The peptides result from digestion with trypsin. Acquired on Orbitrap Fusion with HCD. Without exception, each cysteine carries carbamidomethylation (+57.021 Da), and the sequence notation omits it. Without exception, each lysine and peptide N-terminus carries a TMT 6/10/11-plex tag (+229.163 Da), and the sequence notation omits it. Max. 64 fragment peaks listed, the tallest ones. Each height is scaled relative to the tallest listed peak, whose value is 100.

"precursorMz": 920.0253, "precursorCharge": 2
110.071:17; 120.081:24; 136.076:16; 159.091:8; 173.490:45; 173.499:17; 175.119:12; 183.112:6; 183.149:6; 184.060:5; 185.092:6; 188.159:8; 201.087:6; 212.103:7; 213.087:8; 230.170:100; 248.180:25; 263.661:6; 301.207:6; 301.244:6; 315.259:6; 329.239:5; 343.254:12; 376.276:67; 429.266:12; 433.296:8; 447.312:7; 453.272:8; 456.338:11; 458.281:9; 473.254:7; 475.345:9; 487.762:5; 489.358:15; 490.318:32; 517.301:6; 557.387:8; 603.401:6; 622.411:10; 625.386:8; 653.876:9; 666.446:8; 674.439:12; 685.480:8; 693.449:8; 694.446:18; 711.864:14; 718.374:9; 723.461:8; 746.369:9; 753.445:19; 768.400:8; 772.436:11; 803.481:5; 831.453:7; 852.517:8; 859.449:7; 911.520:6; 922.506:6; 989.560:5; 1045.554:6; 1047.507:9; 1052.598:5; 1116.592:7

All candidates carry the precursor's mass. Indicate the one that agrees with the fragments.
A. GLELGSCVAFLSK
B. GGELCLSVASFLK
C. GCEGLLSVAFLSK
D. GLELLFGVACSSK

Choice B (GGELCLSVASFLK).

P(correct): 99%
Annotation:
230.170 tag ion
376.276 y1
120.081 immonium F
489.358 y2
718.374 a5
746.369 b5
723.461 y4
1116.592 b9
473.254 b3
859.449 b6
831.453 a6
1045.554 b8
911.520 precursor-NH3++
Likely interfering peptide: AQPVQVAEGSEPDSFWEALGGK (3+), giving b2 429.266, y2 433.296, y3 490.318, y4 603.401, b4 625.386, y5 674.439, b5 753.445, y6 803.481, b6 852.517, y7 989.560, b8 1052.598